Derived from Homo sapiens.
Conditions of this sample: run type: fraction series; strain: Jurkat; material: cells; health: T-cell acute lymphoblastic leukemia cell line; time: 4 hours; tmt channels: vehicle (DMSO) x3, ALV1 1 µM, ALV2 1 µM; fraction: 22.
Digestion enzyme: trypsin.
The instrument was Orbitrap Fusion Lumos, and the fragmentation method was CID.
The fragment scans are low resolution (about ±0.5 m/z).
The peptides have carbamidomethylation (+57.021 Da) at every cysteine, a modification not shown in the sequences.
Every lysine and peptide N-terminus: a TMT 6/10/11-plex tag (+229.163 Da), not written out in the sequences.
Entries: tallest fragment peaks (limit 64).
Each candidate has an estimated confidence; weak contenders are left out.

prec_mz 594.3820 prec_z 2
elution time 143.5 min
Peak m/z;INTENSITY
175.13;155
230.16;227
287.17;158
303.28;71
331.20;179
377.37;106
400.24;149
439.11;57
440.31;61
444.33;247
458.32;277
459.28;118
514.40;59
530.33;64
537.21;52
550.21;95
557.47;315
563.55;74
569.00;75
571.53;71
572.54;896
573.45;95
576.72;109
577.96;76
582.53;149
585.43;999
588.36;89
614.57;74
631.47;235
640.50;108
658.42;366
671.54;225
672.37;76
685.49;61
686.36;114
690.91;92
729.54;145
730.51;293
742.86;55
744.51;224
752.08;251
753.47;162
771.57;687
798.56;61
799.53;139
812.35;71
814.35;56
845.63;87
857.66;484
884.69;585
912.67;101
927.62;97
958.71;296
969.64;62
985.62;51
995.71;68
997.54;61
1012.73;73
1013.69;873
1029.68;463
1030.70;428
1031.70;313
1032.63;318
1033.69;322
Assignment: TLITLIER 99%
Modifications: only the fixed ones
Chemical formula: C51[13C]4H99N12[15N]O15
Precursor error: +0.5 ppm
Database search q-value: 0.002
Peptide ends: one end was not made by the enzyme
Residues whose order the peaks leave open: none
Ion assignments: 175.13 y1 | 287.17 y2-NH3 | 303.28 a1 | 331.20 b1 | 400.24 y3-NH3 | 444.33 b2 | 530.33 y4 | 557.47 b3 | 585.43 precursor-H2O++ | 631.47 y5 | 640.50 b4-H2O | 658.42 b4 | 744.51 y6 | 753.47 b5-H2O | 771.57 b5 | 857.66 y7 | 884.69 b6 | 985.62 a7 | 995.71 b7-H2O | 1013.69 b7